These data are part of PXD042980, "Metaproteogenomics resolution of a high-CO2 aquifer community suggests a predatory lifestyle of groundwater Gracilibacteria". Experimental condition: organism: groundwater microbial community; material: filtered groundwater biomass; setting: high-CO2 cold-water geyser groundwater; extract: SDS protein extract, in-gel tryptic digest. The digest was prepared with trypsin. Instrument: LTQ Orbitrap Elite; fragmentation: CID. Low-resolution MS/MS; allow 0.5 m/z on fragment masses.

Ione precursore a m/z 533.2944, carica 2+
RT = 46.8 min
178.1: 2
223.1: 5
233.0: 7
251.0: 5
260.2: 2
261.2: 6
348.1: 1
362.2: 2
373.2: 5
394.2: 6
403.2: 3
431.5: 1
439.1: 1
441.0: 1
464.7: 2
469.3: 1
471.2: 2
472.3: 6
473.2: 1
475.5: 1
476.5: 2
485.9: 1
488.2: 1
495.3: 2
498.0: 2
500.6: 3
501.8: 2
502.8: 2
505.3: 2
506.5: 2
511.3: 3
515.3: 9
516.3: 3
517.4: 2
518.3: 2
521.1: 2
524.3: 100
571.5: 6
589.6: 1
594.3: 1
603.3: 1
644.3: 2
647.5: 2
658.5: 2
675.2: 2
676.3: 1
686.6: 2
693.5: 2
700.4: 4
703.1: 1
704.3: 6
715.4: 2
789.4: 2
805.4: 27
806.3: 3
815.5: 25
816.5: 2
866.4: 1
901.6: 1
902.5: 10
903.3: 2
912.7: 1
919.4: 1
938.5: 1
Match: YSDEVVILK - low; else YSDEVVIIK - low
Peak identities (best match):
373.2: y3 +ILK
472.3: y4 +V
571.5: y5 +V
700.4: y6 +E
815.5: y7 +D
902.5: y8 +S
251.0: b2 +YS
233.0: b2-H2O
223.1: a2
524.3: prec-H2O^2
473.2: y4 13C
816.5: y7 13C
903.3: y8 13C